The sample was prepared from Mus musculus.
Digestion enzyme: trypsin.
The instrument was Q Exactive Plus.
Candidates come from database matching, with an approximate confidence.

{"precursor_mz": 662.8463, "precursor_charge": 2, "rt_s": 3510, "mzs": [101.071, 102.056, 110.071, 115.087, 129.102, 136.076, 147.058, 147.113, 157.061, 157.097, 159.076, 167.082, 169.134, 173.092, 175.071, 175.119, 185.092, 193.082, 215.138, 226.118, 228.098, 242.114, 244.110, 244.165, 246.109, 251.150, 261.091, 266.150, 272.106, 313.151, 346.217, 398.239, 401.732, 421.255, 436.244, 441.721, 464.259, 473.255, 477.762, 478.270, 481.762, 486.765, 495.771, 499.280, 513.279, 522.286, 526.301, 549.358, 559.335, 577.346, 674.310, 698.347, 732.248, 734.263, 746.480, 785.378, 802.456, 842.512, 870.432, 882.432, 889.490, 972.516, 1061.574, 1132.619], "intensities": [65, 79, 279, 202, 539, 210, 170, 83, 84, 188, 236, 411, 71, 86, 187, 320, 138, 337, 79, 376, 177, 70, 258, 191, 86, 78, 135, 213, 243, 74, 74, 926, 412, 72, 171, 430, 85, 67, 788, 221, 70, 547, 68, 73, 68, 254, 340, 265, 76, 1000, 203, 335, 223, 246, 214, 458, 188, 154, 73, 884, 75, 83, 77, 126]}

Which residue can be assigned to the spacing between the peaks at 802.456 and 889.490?
The distance between the peaks is 87.034, which fits the residue mass of serine (S), 87.032.

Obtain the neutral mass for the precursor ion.
Subtract 1.00728 from the m/z and multiply the result by 2: 1323.678 Da.

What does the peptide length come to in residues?
Its length is 14 residues.

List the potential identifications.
{"LGLHGVPQSTAASS": "99%"}

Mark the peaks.
y2 = 193.08, b4 = 421.26, b6 = 577.35, b8 = 802.46, b8++ = 401.73, b9 = 889.49, b10++ = 495.77, b11 = 1061.57, b12 = 1132.62, y2-H2O = 175.07, y3-H2O = 246.11, b6-H2O = 559.34, b9-H2O++ = 436.24, b10-H2O++ = 486.77, b11-H2O++ = 522.29, internal PQS = 313.15, Q immonium = 101.07, H immonium = 110.07

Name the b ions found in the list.
b4, b6, b8, b9, b10, b11 and b12.